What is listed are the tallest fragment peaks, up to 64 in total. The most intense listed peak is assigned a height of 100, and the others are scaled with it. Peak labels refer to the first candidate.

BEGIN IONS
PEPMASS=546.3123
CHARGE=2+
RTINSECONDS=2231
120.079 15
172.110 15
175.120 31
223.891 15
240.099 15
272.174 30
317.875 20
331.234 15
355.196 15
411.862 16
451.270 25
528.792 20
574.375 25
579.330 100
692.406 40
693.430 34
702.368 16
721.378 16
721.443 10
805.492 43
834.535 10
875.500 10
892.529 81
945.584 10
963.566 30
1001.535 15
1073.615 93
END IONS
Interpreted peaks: 175.120 [y1 +R], 451.270 [y3 +YL], 579.330 [y4 +Q], 692.406 [y5 +L], 805.492 [y6 +I], 892.529 [y7 +S], 963.566 [y8 +A], 875.500 [y7-17], 172.110 [a2]
Peptide call: QASILQYLR
Certainty: very strong
Formula: C49H82N14O14; Monoisotopic mass: 1090.6135 Da; Matched intensity: 49%; Bonds covered: 7 of 8; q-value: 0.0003; Precursor neutral mass: 1090.610 Da; Order not fixed by the main ion series: Y7-L8

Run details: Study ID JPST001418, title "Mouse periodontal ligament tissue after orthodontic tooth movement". Sample source (organism): Mus musculus. The sample: strain: C57BL/6J; material: periodontal ligament, mesial side (compression); treatment: orthodontic tooth movement (Ni-Ti coil spring, 25 gf); time: 14 days. Protein cleavage by trypsin. The instrument used was TripleTOF 5600.